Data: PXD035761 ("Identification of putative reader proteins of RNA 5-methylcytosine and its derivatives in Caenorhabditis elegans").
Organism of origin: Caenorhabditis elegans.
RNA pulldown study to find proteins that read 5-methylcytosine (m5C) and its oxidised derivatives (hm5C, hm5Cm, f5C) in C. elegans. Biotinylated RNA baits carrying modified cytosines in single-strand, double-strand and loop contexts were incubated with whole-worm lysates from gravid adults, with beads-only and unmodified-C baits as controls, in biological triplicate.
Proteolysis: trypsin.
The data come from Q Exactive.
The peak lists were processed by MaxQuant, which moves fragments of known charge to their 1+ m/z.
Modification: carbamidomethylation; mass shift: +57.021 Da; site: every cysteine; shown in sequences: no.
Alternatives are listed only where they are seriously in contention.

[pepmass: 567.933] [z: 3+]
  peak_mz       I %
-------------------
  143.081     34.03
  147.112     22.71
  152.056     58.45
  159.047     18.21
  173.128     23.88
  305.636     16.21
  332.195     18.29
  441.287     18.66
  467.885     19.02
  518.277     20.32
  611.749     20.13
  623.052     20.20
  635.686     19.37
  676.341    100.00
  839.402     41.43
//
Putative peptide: AAASAVNDYYGTWGQK, 0.90
Modifications: none | Chemical formula: C76H108N20O25 | Calculated mass: 1700.7794 Da | Share of listed intensity explained: 53% | Taxon: Caenorhabditis elegans | Specificity: one end was not made by the enzyme
Fragment ions: 143.081 is b2+; 147.112 is y1+; 332.195 is y3+; 518.277 is y4+; 676.341 is y6+; 839.402 is y7+